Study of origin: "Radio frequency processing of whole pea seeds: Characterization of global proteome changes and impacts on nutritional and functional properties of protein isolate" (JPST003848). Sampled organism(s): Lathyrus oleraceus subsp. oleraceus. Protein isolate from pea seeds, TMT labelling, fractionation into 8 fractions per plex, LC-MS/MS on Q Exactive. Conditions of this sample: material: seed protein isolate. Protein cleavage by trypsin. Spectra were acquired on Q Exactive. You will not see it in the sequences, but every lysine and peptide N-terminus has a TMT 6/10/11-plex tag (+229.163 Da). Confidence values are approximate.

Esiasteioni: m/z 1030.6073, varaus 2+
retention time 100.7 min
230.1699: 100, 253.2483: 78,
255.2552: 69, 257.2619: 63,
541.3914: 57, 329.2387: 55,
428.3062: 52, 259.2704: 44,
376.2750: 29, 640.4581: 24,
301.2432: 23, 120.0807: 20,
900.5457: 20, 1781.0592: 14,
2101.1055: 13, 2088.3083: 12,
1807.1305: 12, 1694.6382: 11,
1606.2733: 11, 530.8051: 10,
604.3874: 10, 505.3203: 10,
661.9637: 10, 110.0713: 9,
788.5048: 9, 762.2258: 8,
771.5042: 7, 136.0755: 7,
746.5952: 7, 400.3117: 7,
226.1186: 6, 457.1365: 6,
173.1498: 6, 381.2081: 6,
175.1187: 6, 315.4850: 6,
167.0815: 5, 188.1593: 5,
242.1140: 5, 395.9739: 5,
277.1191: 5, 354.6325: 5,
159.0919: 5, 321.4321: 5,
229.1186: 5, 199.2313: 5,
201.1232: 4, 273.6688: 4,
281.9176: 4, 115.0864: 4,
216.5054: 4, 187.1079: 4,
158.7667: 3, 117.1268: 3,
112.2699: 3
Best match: VVLVMESVADALVEK
Estimated probability: 0.99
Mods: only the fixed ones | Monoisotopic mass: 2059.2005 Da | Share of listed intensity explained: 44% | Bond coverage: 10 of 14 | From protein: NADP-dependent glyceraldehyde-3-phosphate dehydrogenase (GAPN, P81406) | Position in protein: 303-317 | Protein's organism: Pisum sativum | Order taken from the database: S7-D10, A11-L12
Fragment annotation: 230.1699 (cleaved tag); 301.2432 (a1); 329.2387 (b1); 376.2750 (y1); 400.3117 (a2); 428.3062 (b2); 505.3203 (y2); 541.3914 (b3); 604.3874 (y3); 640.4581 (b4); 771.5042 (b5); 788.5048 (y5); 900.5457 (b6)